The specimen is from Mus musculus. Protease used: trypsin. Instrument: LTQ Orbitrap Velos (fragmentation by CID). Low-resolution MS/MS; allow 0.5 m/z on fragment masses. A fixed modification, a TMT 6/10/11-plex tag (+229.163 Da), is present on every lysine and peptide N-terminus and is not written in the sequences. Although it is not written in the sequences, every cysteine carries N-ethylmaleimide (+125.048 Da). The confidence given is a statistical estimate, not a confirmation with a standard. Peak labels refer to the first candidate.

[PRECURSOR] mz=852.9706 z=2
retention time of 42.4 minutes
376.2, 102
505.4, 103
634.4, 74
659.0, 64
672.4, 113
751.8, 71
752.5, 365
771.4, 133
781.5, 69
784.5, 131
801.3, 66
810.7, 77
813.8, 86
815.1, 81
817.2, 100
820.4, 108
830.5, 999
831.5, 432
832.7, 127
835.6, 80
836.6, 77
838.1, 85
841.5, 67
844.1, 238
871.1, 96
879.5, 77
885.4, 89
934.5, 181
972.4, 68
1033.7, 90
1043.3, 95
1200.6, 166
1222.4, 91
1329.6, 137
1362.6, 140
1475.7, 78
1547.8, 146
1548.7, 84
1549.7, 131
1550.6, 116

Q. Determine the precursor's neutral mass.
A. In daltons, 1703.927, from (m/z − 1.00728) × 2.

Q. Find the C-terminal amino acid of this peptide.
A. Lysine, written K.

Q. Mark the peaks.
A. 844.1 = precursor-H2O²⁺; 934.5 = y6; 1200.6 = b8; 1362.6 = y9; 1329.6 = b9; 771.4 = b4; 672.4 = b3; 820.4 = y5; 505.4 = y2; 376.2 = y1; 1033.7 = y7; 885.4 = b5; 634.4 = y3; 972.4 = b6

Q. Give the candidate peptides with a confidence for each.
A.
* LCTVNSVEEK (prob. 99%)

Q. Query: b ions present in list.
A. b3, b4, b5, b6, b8 and b9.